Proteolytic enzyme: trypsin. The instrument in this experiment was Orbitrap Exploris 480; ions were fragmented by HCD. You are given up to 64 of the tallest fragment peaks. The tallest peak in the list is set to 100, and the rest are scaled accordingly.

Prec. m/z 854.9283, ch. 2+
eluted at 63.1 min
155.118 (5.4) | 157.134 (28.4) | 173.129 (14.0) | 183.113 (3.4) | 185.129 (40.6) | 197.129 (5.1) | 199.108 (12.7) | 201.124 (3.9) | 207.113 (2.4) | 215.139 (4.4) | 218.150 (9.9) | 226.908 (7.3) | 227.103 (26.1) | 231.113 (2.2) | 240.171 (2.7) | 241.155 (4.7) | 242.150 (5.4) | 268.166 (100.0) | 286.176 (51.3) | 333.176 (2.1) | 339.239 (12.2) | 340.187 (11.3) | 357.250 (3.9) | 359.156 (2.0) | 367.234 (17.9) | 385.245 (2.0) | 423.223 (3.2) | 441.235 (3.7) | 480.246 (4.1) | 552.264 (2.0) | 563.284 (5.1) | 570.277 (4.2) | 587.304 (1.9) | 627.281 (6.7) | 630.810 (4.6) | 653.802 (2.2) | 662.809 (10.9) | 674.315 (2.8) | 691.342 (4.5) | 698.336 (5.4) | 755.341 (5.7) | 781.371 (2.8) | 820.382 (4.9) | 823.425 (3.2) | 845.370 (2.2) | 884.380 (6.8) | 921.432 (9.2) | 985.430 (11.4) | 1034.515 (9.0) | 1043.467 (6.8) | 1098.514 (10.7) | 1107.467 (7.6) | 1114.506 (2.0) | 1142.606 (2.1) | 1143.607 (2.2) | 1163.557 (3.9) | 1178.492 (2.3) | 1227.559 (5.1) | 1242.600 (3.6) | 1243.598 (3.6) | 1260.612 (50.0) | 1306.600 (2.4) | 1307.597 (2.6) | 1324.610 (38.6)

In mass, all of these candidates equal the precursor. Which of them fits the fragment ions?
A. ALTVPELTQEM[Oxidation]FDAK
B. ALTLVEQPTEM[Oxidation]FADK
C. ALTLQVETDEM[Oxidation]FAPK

Best fit: A
Matched b and y ion counts: 13 for A, 5 for B and 2 for C.

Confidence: 98%
Fragment matches:
218.15 → y2
333.18 → y3
480.25 → y4
627.28 → y5
884.38 → y7
985.43 → y8
1098.51 → y9
1227.56 → y10
1324.61 → y11
662.81 → y11++
185.13 → b2
286.18 → b3
385.25 → b4
201.12 → y2-NH3
563.28 → y5-CH4SO
820.38 → y7-CH4SO
921.43 → y8-CH4SO
1034.52 → y9-CH4SO
1163.56 → y10-CH4SO
1260.61 → y11-CH4SO
1306.60 → y11-H2O
630.81 → y11-CH4SO++
653.80 → y11-H2O++
268.17 → b3-H2O
367.23 → b4-H2O
157.13 → a2
357.25 → a4
197.13 → int. VP
199.11 → int. PE-CO
215.14 → int. LT
227.10 → int. PE
340.19 → int. PEL
359.16 → int. TQE
441.24 → int. PELT
698.34 → int. PELTQE
1307.60 → y11-H2O iso1